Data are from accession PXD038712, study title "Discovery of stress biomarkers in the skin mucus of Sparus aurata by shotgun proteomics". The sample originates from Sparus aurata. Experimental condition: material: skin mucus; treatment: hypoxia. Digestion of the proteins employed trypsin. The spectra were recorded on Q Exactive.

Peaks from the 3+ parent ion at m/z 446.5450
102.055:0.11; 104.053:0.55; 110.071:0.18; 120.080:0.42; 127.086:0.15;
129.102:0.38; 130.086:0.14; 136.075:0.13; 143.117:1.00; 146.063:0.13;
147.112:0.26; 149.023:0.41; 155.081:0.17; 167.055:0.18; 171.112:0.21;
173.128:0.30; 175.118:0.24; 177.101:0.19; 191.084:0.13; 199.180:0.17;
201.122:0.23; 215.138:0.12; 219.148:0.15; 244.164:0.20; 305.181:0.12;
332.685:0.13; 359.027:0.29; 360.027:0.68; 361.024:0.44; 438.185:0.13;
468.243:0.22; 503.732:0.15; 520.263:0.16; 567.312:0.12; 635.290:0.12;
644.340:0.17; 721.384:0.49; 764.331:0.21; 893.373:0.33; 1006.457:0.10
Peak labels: y1 175.118, y4 520.263, y5 635.290, y6 764.331, y7 893.373, y8 1006.457, y8²⁺ 503.732, y7-H2O²⁺ 438.185, a2 191.084, imm. E 102.055, imm. M 104.053
Assignment: MSLIEEDGC(+57.02)KR
Match probability: 99%
Modifications: carbamidomethylation on C9; Precursor error: +1.2 ppm; Matched intensity: 22%; Bond coverage: 6 of 10; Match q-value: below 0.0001; Protein: Alpha-1,4 glucan phosphorylase (PYGL, A0A671WE08); Taxon: Sparus aurata; Precursor neutral mass: 1336.613 Da; Stretches of unproven order: M1-L3, G8-K10